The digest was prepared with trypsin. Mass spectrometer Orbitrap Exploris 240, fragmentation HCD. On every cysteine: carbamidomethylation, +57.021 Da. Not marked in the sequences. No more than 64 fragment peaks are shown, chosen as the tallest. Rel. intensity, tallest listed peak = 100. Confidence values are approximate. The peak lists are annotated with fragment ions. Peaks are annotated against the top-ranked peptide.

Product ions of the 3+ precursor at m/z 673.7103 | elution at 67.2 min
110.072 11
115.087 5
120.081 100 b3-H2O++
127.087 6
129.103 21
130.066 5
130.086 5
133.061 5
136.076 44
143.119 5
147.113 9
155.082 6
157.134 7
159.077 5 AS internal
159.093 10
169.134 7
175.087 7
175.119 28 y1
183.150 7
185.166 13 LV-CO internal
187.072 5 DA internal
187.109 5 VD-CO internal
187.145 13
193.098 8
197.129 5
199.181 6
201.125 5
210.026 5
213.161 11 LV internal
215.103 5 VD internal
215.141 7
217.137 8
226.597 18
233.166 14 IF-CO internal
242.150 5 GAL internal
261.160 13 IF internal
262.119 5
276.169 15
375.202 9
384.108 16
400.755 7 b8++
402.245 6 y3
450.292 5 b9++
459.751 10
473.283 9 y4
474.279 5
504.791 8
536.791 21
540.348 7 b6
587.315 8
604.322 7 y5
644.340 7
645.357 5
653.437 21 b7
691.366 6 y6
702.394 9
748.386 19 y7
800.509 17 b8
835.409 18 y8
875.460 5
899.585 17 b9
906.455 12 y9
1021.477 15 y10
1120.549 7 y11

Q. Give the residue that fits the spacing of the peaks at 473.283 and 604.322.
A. The interval measures 131.039 and matches methionine (M), residue mass 131.040.

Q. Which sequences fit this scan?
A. KAGALVIFVVDASGSMALNR
How sure: very high, 99%

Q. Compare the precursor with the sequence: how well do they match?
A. The m/z should be 673.7067 in theory, so the error is +5.3 ppm.